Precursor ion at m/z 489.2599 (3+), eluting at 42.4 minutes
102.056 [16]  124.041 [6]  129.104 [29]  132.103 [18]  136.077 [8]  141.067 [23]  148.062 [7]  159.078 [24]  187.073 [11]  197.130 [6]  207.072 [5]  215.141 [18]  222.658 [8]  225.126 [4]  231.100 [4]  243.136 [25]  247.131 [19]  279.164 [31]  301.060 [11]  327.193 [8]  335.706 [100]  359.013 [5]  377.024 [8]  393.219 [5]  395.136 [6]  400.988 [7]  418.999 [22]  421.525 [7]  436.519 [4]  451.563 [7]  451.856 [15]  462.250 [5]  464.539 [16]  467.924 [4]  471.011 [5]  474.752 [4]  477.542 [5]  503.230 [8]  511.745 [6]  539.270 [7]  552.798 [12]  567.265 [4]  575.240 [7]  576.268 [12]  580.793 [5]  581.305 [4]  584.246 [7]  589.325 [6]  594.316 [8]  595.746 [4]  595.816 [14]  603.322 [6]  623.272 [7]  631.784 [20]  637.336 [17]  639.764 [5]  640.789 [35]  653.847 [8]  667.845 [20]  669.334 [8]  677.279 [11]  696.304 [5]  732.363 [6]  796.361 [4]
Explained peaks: 132.103 is y_1, 222.658 is y_3^2, 335.706 is y_5^2, 393.219 is y_6^2, 474.752 is y_7^2, 539.270 is y_8^2, 595.816 is y_9^2, 669.334 is y_10^2, 796.361 is b_6, 327.193 is y_5-NH3^2, 637.336 is y_10-CH4SO^2, 732.363 is b_6-CH4SO, 467.924 is p-CH4SO^3, 102.056 is imm(E), 136.077 is imm(Y)
Candidate sequences:
  KM[Oxidation]IEYDPERRL	0.99
Formula: C63H104N18O20S
Mass error: +12.5 ppm
Intensity explained: 30%
Bond coverage: 8 of 10
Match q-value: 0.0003
Observed mass: 1464.758 Da
Order not shown by the fragments: P7-E8

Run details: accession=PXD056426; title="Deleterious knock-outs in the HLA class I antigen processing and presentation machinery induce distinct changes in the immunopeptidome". Material from Homo sapiens was analysed. The peptides under study were measured in the absence of a protease digestion step. Acquisition details: instrument Q Exactive HF, fragmentation HCD.